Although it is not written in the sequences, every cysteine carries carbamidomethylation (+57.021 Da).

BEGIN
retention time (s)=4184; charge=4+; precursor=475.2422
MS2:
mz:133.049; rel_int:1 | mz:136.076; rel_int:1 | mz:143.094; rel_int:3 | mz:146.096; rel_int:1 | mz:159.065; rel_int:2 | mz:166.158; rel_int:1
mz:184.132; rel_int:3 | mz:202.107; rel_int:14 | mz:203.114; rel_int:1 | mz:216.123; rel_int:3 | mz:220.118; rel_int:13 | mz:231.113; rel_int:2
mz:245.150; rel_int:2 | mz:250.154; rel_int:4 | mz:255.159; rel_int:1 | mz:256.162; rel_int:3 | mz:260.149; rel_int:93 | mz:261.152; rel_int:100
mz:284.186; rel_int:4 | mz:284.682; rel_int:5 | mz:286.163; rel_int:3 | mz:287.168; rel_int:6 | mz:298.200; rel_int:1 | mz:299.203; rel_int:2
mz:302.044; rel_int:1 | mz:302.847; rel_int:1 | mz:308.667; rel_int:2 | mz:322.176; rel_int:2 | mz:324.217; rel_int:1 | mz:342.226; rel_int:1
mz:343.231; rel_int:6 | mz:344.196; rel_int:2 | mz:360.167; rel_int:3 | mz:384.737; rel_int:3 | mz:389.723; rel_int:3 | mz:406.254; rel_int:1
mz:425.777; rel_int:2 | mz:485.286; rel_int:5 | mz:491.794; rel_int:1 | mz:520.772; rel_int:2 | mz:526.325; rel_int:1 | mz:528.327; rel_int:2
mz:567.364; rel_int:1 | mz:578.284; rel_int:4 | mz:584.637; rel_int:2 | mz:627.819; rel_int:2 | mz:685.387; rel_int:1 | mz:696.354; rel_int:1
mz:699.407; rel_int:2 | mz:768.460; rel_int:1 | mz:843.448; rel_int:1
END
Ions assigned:
- y6++, 389.72
- y6+++, 260.15
- y8++ +FD, 520.77
- y9++ +D, 578.28
- y10++ +V, 627.82
- y11++ +H, 696.35
- b2 +[+26.0157]-FG, 231.11
- b3 +L, 344.20
- a1, 146.10
- a2, 203.11
- imm. Y, 136.08
Best match: [+26.0157]-FGLYHVDFDHVNRPR
Confidence: favoured
Competing matches: none found

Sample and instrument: organism=Mus musculus. Sample conditions: strain: C57BL/6; material: jejunum enterocytes. Proteolysis: trypsin. The technique used to fragment the peptides was HCD.